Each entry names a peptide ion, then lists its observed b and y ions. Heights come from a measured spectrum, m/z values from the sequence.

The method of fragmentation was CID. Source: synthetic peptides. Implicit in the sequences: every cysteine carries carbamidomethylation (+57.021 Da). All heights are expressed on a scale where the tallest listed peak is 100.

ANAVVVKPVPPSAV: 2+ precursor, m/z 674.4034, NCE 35
257.124,4% (b3)
356.193,10% (b4)
373.208,4% (y4)
439.777,2% (b9^2+)
455.261,13% (b5)
470.261,100% (y5)
488.303,4% (b10^2+)
496.811,1% (y10^2+)
536.829,11% (b11^2+)
546.345,3% (y11^2+)
554.330,18% (b6)
569.329,4% (y6)
580.345,8% (b12^2+)
581.863,3% (y12^2+)
615.864,22% (b13^2+)
638.885,9% (y13^2+)
666.382,13% (y7)
779.477,2% (b8)
794.477,31% (y8)
878.546,75% (b9)
893.545,25% (y9)
975.599,3% (b10)
992.614,30% (y10)
1091.682,5% (y11)
1159.683,2% (b12)
1162.719,1% (y12)

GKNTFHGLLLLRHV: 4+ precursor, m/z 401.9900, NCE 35
186.124,3% (b2)
255.145,1% (y2)
262.669,3% (y4^2+)
285.821,2% (b8^3+)
319.211,3% (y5^2+)
323.515,100% (b9^3+)
343.174,11% (b6^2+)
353.226,20% (y9^3+)
371.685,3% (b7^2+)
375.753,7% (y6^2+)
411.246,6% (y3)
428.227,3% (b8^2+)
435.931,4% (y11^3+)
450.938,2% (b12^3+)
460.806,20% (y8^2+)
473.945,22% (y12^3+)
484.769,7% (b9^2+)
496.625,17% (b13^3+)
524.330,11% (y4)
529.335,16% (y9^2+)
541.311,6% (b10^2+)
548.283,2% (b5)
602.869,3% (y10^2+)
637.414,4% (y5)
675.904,5% (b12^2+)
685.342,3% (b6)

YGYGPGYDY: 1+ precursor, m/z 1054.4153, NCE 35
460.171,2% (y3)
538.230,9% (b5)
595.251,20% (b6)
614.246,100% (y5)
671.267,88% (y6)
758.314,32% (b7)
834.330,47% (y7)
873.341,65% (b8)
891.352,7% (y8)

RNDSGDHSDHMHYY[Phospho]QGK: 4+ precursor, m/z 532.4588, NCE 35
204.134,2% (y2)
271.151,1% (b2)
288.115,1% (y4^2+)
290.455,1% (b8^3+)
323.133,1% (b6^2+)
332.193,2% (y3)
369.647,5% (y5^2+)
374.483,3% (b10^3+)
386.178,63% (b3)
391.662,11% (b7^2+)
418.164,3% (b11^3+)
420.162,1% (y9^3+)
435.178,4% (b8^2+)
438.176,27% (y6^2+)
449.173,7% (y10^3+)
463.850,12% (b12^3+)
473.210,4% (b4)
492.692,31% (b9^2+)
494.859,42% (y11^3+)
503.696,15% (y7^2+)
518.204,16% (b13^3+)
533.201,2% (y12^3+)
552.208,8% (y13^3+)
561.221,19% (b10^2+)
572.226,29% (y8^2+)
575.223,56% (y4)
581.219,100% (y14^3+)
599.214,10% (b14^3+)
619.561,2% (y15^3+)
626.742,16% (b11^2+)
629.739,9% (y9^2+)
641.900,8% (b15^3+)
645.259,22% (b6)
660.907,21% (b16^3+)
673.255,26% (y10^2+)
695.271,5% (b12^2+)
738.286,18% (y5)
741.785,5% (y11^2+)
776.803,3% (b13^2+)
782.318,2% (b7)
799.298,1% (y12^2+)
875.345,5% (y6)
898.318,2% (b14^2+)

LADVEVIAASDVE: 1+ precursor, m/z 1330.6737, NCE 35
528.266,2% (b5)
591.262,1% (y6)
627.335,9% (b6)
704.346,4% (y7)
740.419,19% (b7)
811.456,22% (b8)
882.493,42% (b9)
969.525,18% (b10)
1084.552,50% (b11)
1183.620,100% (b12)

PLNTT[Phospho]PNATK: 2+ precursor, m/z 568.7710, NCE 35
211.144,19% (b2)
248.160,7% (y2)
319.198,4% (y3)
325.187,21% (b3)
426.235,6% (b4)
433.241,3% (y4)
463.703,4% (y8^2+)
520.245,48% (y9^2+)
530.293,100% (y5)
607.249,1% (b5)
711.307,6% (y6)
812.355,17% (y7)
818.344,3% (b7)
889.382,4% (b8)
926.398,55% (y8)
990.429,2% (b9)
1039.482,6% (y9)

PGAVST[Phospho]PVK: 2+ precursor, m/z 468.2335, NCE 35
147.113,20% (y1)
155.081,26% (b2)
226.119,72% (b3)
246.181,27% (y2)
262.628,5% (y4^2+)
306.144,4% (y5^2+)
325.187,65% (b4)
343.234,100% (y3)
355.678,12% (y6^2+)
391.196,9% (y7^2+)
412.219,42% (b5)
419.707,93% (y8^2+)
524.248,8% (y4)
593.233,9% (b6)
611.280,71% (y5)
690.286,18% (b7)
710.348,33% (y6)
781.386,46% (y7)
789.354,21% (b8)
838.407,71% (y8)